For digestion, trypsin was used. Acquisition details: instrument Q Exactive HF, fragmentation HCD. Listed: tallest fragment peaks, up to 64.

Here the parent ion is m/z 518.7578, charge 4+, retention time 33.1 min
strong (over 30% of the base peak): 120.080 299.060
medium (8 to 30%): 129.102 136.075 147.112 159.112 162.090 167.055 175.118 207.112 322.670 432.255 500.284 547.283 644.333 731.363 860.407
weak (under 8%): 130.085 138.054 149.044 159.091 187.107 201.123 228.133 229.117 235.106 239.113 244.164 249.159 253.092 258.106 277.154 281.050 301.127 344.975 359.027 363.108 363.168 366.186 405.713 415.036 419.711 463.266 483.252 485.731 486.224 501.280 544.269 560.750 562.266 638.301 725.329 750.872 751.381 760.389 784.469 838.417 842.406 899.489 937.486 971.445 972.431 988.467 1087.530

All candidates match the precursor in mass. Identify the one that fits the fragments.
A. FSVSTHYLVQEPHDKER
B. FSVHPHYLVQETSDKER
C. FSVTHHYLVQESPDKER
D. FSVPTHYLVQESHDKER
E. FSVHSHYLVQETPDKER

C, FSVTHHYLVQESPDKER. Matched fragment ions of the b and y series: 4 for A, 4 for B, 13 for C, 4 for D and 6 for E.

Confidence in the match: very high
What each peak is: F immonium (120.08), Y immonium (136.08), internal-SV-CO (159.11), y1 (175.12), internal-SV (187.11), internal-VT (201.12), a2 (207.11), internal-VQ (228.13), b2 (235.11), internal-TH (239.11), internal-YL-CO (249.16), internal-QE (258.11), internal-YL (277.15), internal-HY (301.13), y5^2 (322.67), y6^2 (366.19), y3 (432.26), y8-H2O^2 (485.73), y8-NH3^2 (486.22), y9^2 (544.27), y4 (547.28), y5 (644.33), y6 (731.36), y12^2 (750.87), y7 (860.41), y8-NH3 (971.45), y8 (988.47), y9 (1087.53)